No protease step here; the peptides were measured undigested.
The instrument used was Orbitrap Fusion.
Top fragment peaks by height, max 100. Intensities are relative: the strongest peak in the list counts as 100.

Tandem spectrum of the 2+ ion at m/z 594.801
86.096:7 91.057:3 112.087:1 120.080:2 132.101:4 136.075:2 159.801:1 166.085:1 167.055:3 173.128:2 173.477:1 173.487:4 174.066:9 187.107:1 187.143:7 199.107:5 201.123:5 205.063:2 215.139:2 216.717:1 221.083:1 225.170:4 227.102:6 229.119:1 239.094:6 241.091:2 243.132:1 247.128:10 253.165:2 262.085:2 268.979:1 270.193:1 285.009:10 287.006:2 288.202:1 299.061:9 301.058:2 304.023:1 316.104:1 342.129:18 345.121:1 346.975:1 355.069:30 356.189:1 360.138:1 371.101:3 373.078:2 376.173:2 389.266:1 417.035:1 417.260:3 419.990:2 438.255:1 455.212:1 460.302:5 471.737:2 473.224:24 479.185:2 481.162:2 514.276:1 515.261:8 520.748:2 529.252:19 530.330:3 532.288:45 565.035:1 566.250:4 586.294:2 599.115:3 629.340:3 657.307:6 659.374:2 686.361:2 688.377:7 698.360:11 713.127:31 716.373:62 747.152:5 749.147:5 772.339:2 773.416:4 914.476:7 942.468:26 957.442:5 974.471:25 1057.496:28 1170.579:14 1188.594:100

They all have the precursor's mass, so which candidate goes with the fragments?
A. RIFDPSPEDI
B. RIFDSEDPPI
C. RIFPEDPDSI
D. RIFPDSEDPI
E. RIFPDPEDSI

A: RIFDPSPEDI. The matched b and y ions number 15 for A, 8 for B, 6 for C, 9 for D and 7 for E.

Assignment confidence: 99%
Peaks accounted for:
y1	132.101
y2	247.128
y3	376.173
y4	473.224
y6	657.307
y7	772.339
b2	270.193
b3	417.260
b4	532.288
b5	629.340
b6	716.373
b8	942.468
b8²⁺	471.737
b9	1057.496
b9²⁺	529.252
y2-H2O	229.119
y4-H2O	455.212
b2-NH3	253.165
b4-H2O	514.276
b4-NH3	515.261
b6-H2O	698.360
a3	389.266
a6	688.377
a8	914.476
parent	1188.594
internal PE-CO	199.107
internal PE	227.102
internal PED	342.129
imm(L/I)	86.096
imm(R-NH3)	112.087
imm(F)	120.080